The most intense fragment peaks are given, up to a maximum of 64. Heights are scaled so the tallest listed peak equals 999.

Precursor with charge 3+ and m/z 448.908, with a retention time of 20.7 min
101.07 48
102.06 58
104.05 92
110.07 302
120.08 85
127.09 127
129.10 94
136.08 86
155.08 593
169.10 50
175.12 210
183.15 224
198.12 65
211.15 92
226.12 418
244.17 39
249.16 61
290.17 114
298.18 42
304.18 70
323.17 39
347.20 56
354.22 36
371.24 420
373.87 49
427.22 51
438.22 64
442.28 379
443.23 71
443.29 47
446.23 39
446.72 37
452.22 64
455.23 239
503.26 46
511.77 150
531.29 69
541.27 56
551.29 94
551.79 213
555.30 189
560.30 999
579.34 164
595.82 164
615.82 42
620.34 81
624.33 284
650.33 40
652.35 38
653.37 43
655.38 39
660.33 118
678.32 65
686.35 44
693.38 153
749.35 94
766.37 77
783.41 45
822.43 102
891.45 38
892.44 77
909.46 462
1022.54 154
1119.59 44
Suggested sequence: PGAPLSENHAPVR
ID confidence: 99%
Close rivals: -
Modifications: none
Chemical formula: C58H93N19O18
Calculated mass: 1343.6946 Da
Intensity explained: 83%
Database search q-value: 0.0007
Protein match: Glutamine synthetase (SAMN02745219_02631, A0A1M6JK57)
Residues: 363-375
Measured neutral mass: 1343.702 Da
Peptide ends: one end was not made by the enzyme
Order taken from the database: P11-V12
Fragment annotation:
101.07 48 unknown
102.06 58 imm(E)
104.05 92 unknown
110.07 302 imm(H)
120.08 85 unknown
127.09 127 a2
129.10 94 unknown
136.08 86 unknown
155.08 593 b2
169.10 50 int. AP
175.12 210 y1
183.15 224 int. PL-CO
198.12 65 a3
211.15 92 int. PL
226.12 418 b3
244.17 39 unknown
249.16 61 unknown
290.17 114 y5++
298.18 42 int. PLS
304.18 70 unknown
323.17 39 b4
347.20 56 y6++
354.22 36 y3-NH3
371.24 420 y3
373.87 49 y10+++
427.22 51 int. PLSE
438.22 64 unknown
442.28 379 y4
443.23 71 prec-NH3+++
443.29 47 unknown
446.23 39 y8-H2O++
446.72 37 y8-NH3++
452.22 64 b9++
455.23 239 y8++
503.26 46 y9-NH3++
511.77 150 y9++
531.29 69 unknown
541.27 56 unknown
551.29 94 y10-H2O++
551.79 213 y10-NH3++
555.30 189 unknown
560.30 999 y10++
579.34 164 y5
595.82 164 y11++
615.82 42 y12-NH3++
620.34 81 unknown
624.33 284 y12++
650.33 40 unknown
652.35 38 unknown
653.37 43 unknown
655.38 39 unknown
660.33 118 unknown
678.32 65 int. PLSENH
686.35 44 unknown
693.38 153 y6
749.35 94 b8-NH3
766.37 77 b8
783.41 45 unknown
822.43 102 y7
891.45 38 y8-H2O
892.44 77 y8-NH3
909.46 462 y8
1022.54 154 y9
1119.59 44 y10

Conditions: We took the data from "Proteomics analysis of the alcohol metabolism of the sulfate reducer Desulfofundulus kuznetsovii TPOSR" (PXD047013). Organism(s): Desulfofundulus sp. TPOSR. Sample conditions: strain: TPOSR (DSM 110707); genome: GCF_011393055.1; material: cells; treatment: lactate (20 mM) as electron donor; time: mid-exponential phase. Protein digestion was performed with trypsin. Fragmentation: HCD; instrument: Orbitrap Exploris 480.